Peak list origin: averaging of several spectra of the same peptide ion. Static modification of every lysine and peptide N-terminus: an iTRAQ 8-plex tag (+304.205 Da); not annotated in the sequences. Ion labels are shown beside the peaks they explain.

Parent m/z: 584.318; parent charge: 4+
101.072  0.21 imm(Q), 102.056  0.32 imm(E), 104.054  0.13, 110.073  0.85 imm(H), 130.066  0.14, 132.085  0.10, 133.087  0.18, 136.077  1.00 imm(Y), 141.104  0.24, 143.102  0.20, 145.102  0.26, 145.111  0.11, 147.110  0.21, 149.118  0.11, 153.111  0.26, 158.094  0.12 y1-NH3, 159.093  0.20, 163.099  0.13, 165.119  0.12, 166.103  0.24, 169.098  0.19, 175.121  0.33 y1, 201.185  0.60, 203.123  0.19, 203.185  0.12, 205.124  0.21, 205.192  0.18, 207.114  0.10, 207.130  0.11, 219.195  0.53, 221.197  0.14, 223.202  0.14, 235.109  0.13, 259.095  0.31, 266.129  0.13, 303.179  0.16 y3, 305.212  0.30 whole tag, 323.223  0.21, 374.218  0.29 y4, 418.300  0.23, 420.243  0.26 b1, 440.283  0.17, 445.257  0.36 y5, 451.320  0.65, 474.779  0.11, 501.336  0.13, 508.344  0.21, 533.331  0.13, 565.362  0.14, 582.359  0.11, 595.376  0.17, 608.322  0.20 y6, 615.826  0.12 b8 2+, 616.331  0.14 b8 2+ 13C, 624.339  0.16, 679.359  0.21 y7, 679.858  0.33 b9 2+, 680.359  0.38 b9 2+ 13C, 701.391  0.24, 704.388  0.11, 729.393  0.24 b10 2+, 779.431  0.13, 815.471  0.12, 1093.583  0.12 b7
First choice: DFNEALVHQVVVAYAAGAR (very high, 99%)
Elemental formula: C98[13C]7H164N29[15N]O30 | Share of listed intensity explained: 40% | Backbone bonds with an ion: 11 of 18 | Protein: Large ribosomal subunit protein uL4 (rplD, P60723) | Residues whose order the peaks leave open: F2-V7, G17-A18

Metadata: This one is from Escherichia coli. Precursor fragmentation: HCD.